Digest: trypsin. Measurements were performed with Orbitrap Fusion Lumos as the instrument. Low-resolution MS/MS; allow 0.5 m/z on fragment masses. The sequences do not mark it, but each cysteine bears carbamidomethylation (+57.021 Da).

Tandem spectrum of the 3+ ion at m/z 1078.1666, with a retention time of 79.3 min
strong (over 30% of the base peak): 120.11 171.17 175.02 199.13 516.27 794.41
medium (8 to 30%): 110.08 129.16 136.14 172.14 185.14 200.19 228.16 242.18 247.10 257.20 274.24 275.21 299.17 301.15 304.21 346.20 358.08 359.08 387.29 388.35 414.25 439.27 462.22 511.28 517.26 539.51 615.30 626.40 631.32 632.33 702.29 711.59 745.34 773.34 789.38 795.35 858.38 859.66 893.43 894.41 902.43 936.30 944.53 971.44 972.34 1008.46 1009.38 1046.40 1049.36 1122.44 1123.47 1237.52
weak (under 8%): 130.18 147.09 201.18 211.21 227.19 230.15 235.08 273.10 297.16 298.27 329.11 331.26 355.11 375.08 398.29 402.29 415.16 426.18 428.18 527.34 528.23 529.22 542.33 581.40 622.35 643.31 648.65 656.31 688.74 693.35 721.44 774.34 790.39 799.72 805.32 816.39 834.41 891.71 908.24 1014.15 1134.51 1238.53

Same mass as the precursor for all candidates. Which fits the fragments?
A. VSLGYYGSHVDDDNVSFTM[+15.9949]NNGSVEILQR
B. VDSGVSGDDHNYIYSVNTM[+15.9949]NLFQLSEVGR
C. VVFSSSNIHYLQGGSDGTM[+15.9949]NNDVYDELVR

VVFSSSNIHYLQGGSDGTM[+15.9949]NNDVYDELVR, option C. b and y ions with a match: 3 for A, 8 for B and 18 for C.

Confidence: 0.99
Peak labels: 175.02 = y1, 274.24 = y2, 387.29 = y3, 516.27 = y4, 631.32 = y5, 794.41 = y6, 893.43 = y7, 1008.46 = y8, 1122.44 = y9, 199.13 = b2, 346.20 = b3, 721.44 = b7, 834.41 = b8, 971.44 = b9, 1134.51 = b10, 745.34 = b14^2+, 789.38 = b15^2+, 816.39 = b8-H2O, 171.17 = a2, 693.35 = a7, 110.08 = immonium H, 120.11 = immonium F, 136.14 = immonium Y, 517.26 = y4 iso1, 632.33 = y5 iso1, 795.35 = y6 iso1, 894.41 = y7 iso1, 972.34 = b9 iso1, 1009.38 = y8 iso1